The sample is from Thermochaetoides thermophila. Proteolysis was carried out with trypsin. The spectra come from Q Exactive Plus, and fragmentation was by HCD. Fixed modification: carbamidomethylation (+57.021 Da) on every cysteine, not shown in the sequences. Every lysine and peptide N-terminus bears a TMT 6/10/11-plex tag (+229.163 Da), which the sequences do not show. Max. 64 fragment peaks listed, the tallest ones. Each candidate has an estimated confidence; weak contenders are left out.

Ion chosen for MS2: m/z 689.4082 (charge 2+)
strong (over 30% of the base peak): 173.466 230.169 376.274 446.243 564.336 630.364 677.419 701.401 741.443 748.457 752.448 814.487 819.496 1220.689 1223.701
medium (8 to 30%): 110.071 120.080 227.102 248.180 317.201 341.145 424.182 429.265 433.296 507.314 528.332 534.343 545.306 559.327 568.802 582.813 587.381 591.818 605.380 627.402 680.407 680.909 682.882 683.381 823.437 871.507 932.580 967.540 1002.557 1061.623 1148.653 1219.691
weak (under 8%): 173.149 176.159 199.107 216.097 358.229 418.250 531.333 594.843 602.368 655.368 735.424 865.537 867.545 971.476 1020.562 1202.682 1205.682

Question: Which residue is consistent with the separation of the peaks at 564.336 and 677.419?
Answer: A gap of 113.083 fits leucine or isoleucine (L/I), residue mass 113.084.

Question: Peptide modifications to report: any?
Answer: No, there is none to report.

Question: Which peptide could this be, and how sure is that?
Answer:
1. SELAALGMK - 99%

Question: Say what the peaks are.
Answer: 376.274 y1+; 507.314 y2+; 564.336 y3+; 677.419 y4+; 748.457 y5+; 819.496 y6+; 932.580 y7+; 1061.623 y8+; 317.201 b1+; 446.243 b2+; 559.327 b3+; 630.364 b4+; 701.401 b5+; 814.487 b6+; 871.507 b7+; 418.250 a2+; 531.333 a3+; 602.368 a4+; 680.407 precursor-H2O++; 230.169 whole tag; 680.909 precursor-H2O++ isotope